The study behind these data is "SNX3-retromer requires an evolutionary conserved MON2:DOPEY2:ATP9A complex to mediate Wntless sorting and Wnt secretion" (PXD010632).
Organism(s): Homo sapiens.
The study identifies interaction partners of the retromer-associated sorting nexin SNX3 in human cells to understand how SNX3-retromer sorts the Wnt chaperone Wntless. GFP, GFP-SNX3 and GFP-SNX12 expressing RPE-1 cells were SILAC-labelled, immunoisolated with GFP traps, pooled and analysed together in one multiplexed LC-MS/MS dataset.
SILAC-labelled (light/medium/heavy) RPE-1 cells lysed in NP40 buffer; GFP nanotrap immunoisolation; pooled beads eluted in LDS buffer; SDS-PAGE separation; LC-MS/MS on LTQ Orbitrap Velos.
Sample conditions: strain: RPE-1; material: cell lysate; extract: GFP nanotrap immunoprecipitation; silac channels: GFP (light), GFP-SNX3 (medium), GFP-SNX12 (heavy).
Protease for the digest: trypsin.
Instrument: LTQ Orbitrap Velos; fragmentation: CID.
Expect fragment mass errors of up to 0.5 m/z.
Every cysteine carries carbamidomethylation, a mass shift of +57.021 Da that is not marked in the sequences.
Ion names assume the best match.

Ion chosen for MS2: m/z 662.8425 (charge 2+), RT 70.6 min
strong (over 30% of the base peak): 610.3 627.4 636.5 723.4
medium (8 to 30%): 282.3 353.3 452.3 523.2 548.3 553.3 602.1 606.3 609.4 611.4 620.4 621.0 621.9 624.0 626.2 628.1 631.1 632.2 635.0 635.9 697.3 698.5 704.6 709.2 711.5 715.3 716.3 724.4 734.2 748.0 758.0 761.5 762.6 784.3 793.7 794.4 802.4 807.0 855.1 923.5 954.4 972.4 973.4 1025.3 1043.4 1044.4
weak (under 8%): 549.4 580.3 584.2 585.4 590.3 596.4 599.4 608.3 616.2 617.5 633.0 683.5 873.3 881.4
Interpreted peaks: 282.3 [y2], 353.3 [y3], 452.3 [y4], 523.2 [y5], 610.3 [y6], 723.4 [y7], 794.4 [y8], 923.5 [y9], 602.1 [b7], 715.3 [b8], 802.4 [b9], 873.3 [b10], 972.4 [b11], 1043.4 [b12], 584.2 [b7-H2O], 697.3 [b8-H2O], 784.3 [b9-H2O], 954.4 [b11-H2O], 611.4 [y6 M+1], 716.3 [b8 M+1], 724.4 [y7 M+1], 1044.4 [b12 M+1]
Sequence: GGASEEALSAVAPR[+10.0083]
Confidence: very high, 99%
Mods: a heavy SILAC label on R14
Monoisotopic mass: 1323.6658 Da
Precursor error: +3.5 ppm
Explained intensity: 45%
Bonds covered: 8 of 13
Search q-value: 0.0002
Source protein: Synaptojanin-2 (SYNJ2, O15056)
Position in protein: 1188-1201
Species: Homo sapiens
Precursor neutral mass: 1323.670 Da
Residues the ladder does not order: G1-E5, P13-R14